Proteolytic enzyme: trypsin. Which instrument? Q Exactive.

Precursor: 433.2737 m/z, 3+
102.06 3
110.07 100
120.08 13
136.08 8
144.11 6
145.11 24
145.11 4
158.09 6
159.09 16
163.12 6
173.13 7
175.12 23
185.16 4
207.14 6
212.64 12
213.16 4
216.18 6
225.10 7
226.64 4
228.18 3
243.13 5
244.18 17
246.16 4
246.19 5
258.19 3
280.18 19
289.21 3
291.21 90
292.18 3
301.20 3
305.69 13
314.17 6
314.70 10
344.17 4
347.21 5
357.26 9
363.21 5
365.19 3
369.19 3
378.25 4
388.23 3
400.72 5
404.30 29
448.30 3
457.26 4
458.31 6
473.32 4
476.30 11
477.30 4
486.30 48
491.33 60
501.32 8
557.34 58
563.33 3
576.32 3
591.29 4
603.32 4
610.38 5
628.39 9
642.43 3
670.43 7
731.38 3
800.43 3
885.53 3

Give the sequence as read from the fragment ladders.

The precursor has m/z 433.2737 and charge 3+, which gives a neutral mass of 1296.799 Da.

Start at 19.018 (water plus a proton) and follow the y series from the C-terminus:
y1 291.21: +272.19 = K(+144.10)
y2 404.30: +113.09 = L/I
y3 491.33: +87.03 = S
y4 628.39: +137.06 = H
Beyond the last y ion, up to the whole peptide (MH+): 669.42 = a gap of unknown composition

b ions read from the N-terminal end; the starting point is a proton (1.007):
b1 244.18: +243.17 = V with the terminal +144.10
b2 357.26: +113.08 = L/I
b3 486.30: +129.04 = E
b4 557.34: +71.04 = A
b5 670.43: +113.09 = L/I

Sequence matched: (+144.10)-VLEALHSIK(+144.10) (theoretical mass 1296.801 Da). Caveat: nothing in these steps tells L from I.

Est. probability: 99%
Matched peaks: 291.21 = y(1), 404.30 = y(2), 491.33 = y(3), 628.39 = y(4), 314.70 = y(4)++, 244.18 = b(1), 357.26 = b(2), 486.30 = b(3), 557.34 = b(4), 670.43 = b(5), 473.32 = y(3)-H2O, 610.38 = y(4)-H2O, 305.69 = y(4)-H2O++, 216.18 = a(1), 458.31 = a(3), 642.43 = a(5), 225.10 = int. HS, 243.13 = int. LE, 314.17 = int. LEA, 102.06 = imm E, 110.07 = imm H, 145.11 = cleaved tag